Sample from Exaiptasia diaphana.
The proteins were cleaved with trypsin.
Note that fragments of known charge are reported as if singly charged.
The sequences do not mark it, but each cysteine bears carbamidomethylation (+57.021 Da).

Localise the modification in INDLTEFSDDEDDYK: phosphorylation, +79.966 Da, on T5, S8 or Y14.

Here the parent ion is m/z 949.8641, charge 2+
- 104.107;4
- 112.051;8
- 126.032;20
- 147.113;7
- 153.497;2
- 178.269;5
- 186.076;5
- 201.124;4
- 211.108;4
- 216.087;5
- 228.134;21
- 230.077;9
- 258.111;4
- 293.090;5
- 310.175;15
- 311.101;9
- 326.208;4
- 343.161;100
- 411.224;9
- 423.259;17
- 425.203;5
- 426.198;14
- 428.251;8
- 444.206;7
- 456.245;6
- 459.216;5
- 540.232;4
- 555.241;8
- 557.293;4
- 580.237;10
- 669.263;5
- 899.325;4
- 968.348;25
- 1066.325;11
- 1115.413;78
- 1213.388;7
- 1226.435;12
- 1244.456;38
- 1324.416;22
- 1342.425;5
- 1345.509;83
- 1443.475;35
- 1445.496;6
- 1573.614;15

Fits S8, not T5: b5 at 557.293 and y8 at 1066.325. Fits S8, not Y14: y2 at 310.175, y3 at 425.203 and y7 at 899.325. The modification is placed on S8, which gives INDLTEFS(+79.97)DDEDDYK.

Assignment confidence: near certain, 99%
Fragment assignments: y1 = 147.113, y2 = 310.175, y3 = 425.203, y4 = 540.232, y7 = 899.325, y8 = 1066.325, y9 = 1213.388, y10 = 1342.425, y11 = 1443.475, b2 = 228.134, b3 = 343.161, b4 = 456.245, b5 = 557.293, y8-98 = 968.348, y10-98 = 1244.456, y10-18 = 1324.416, y11-98 = 1345.509, y13-98 = 1573.614, b2-17 = 211.108, a4 = 428.251, internal ND = 230.077, internal NDLT = 444.206, internal DLTE = 459.216